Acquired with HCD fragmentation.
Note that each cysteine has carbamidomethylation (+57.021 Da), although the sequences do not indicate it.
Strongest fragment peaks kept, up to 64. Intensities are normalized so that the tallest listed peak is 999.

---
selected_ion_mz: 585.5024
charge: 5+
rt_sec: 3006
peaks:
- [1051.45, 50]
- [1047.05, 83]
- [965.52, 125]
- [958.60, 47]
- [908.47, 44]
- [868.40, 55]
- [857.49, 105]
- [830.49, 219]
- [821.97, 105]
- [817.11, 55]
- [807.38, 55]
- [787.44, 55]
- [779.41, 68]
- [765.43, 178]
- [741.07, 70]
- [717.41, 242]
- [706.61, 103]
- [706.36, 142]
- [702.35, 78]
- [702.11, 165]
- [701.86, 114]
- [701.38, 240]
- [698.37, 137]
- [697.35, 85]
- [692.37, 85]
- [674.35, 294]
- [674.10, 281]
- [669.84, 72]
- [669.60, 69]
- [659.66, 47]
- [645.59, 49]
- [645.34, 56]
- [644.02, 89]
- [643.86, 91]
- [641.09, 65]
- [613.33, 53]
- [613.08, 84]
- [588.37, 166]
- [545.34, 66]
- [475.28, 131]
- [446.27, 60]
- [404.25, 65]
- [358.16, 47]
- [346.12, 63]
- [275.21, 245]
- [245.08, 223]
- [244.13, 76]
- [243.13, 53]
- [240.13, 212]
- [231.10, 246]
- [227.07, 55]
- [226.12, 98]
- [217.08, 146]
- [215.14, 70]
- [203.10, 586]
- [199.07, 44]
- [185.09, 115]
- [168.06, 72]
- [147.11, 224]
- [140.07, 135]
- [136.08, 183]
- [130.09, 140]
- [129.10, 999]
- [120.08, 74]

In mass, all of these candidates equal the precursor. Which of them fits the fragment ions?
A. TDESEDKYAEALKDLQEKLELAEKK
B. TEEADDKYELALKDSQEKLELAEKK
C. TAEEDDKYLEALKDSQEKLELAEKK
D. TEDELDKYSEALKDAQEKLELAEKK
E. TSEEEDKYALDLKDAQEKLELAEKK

Candidate D. b and y ion matches: 10 for A, 9 for B, 8 for C, 22 for D and 12 for E.

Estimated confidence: 0.99
Identified fragments:
mz,ion
129.10,y1-H2O
130.09,y1-NH3
136.08,Y immonium
147.11,y1
199.07,int(SE-H2O)
203.10,a2
215.14,int(EL-CO)
217.08,int(SE)
227.07,int(ED-H2O)
231.10,b2
243.13,int(EL)
244.13,int(DK)
245.08,int(ED)
275.21,y2
346.12,b3
358.16,int(DEL)
404.25,y3
475.28,y4
588.37,y5
643.86,y11²⁺
644.02,y17³⁺
692.37,y12-H2O²⁺
698.37,y18³⁺
701.38,y12²⁺
717.41,y6
741.07,y19³⁺
765.43,y13²⁺
779.41,y20³⁺
817.11,y21³⁺
821.97,y14²⁺
830.49,y7
857.49,y15²⁺
958.60,y8
965.52,y17²⁺
1047.05,y18²⁺